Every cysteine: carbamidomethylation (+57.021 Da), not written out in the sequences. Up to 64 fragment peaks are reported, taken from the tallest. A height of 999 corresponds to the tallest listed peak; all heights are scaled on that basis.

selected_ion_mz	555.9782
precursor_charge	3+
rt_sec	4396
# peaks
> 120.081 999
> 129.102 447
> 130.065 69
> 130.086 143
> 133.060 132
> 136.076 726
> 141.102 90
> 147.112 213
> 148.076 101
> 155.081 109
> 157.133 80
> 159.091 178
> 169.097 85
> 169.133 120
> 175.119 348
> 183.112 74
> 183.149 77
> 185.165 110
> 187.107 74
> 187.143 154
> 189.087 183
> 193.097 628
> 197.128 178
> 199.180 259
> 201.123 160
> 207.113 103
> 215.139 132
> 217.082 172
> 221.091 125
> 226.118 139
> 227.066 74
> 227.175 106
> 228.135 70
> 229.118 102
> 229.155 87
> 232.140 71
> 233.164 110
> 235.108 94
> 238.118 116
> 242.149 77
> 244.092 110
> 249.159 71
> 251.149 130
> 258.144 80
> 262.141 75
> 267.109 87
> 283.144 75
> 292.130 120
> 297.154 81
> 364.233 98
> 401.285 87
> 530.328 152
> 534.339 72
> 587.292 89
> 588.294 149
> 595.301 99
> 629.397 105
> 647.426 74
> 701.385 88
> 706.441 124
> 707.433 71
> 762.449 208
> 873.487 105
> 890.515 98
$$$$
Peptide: SELLHIESQVELLR (confidence 90%)
Formula: C73H124N20O24
Theoretical neutral mass: 1664.9097 Da
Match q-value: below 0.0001
Taxon: Homo sapiens
Observed mass: 1664.913 Da
Ion assignments:
| m/z | ion |
|---|---|
| 175.119 | y1 |
| 401.285 | y3 |
| 530.328 | y4 |
| 629.397 | y5 |
| 217.082 | b2 |
| 189.087 | a2 |

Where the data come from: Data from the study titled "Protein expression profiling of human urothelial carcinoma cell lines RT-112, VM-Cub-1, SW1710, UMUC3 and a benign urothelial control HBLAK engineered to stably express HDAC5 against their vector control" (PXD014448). Organism: Homo sapiens. Sample conditions: strain: UM-UC-3; material: cultured cells; genotype: HDAC5 overexpression (lentiviral); health: urothelial carcinoma; medium: DMEM GlutaMAX with 10% fetal calf serum. The digestion used trypsin. MS2 spectra: HCD, acquired on Q Exactive.